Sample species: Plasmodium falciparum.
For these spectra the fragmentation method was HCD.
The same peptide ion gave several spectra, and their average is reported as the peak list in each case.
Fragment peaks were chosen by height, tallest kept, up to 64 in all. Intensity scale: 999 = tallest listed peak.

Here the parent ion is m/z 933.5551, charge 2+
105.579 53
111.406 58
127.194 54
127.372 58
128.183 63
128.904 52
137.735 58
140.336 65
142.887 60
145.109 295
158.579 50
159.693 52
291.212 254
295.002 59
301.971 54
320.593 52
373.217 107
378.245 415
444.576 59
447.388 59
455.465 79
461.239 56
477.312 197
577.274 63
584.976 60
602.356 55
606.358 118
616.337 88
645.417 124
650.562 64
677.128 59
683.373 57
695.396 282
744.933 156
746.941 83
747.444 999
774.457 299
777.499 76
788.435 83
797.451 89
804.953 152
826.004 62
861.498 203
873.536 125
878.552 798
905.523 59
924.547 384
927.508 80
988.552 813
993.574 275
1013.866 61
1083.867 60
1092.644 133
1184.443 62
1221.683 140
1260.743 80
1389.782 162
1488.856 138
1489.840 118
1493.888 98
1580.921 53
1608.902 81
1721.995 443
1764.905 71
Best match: [+144.1021]-IDK[+144.1021]EVDK[+144.1021]EVSK[+144.1021]
Probability: 99%
Modified residues: an iTRAQ 4-plex tag on the N-terminus, an iTRAQ 4-plex tag on K3, an iTRAQ 4-plex tag on K7 and an iTRAQ 4-plex tag on K11
Formula: C71[13C]12H144N18[15N]4O25
Order taken from the database: none
Peaks accounted for:
105.579 53 unassigned
111.406 58 unassigned
127.194 54 unassigned
127.372 58 unassigned
128.183 63 unassigned
128.904 52 unassigned
137.735 58 unassigned
140.336 65 unassigned
142.887 60 unassigned
145.109 295 whole tag
158.579 50 unassigned
159.693 52 unassigned
291.212 254 y1
295.002 59 unassigned
301.971 54 unassigned
320.593 52 unassigned
373.217 107 b2
378.245 415 y2
444.576 59 unassigned
447.388 59 unassigned
455.465 79 unassigned
461.239 56 unassigned
477.312 197 y3
577.274 63 unassigned
584.976 60 unassigned
602.356 55 unassigned
606.358 118 y4
616.337 88 internal DK[+144.1021]EV
645.417 124 b3
650.562 64 unassigned
677.128 59 unassigned
683.373 57 unassigned
695.396 282 b8++
744.933 156 b9++
746.941 83 unassigned
747.444 999 y9++
774.457 299 b4
777.499 76 unassigned
788.435 83 b10++
797.451 89 unassigned
804.953 152 y10++
826.004 62 unassigned
861.498 203 unassigned
873.536 125 b5
878.552 798 y5
905.523 59 unassigned
924.547 384 p-H2O++
927.508 80 unassigned
988.552 813 b6
993.574 275 y6
1013.866 61 unassigned
1083.867 60 unassigned
1092.644 133 y7
1184.443 62 unassigned
1221.683 140 y8
1260.743 80 b7
1389.782 162 b8
1488.856 138 b9
1489.840 118 b9 isotope
1493.888 98 y9
1580.921 53 unassigned
1608.902 81 y10
1721.995 443 unassigned
1764.905 71 unassigned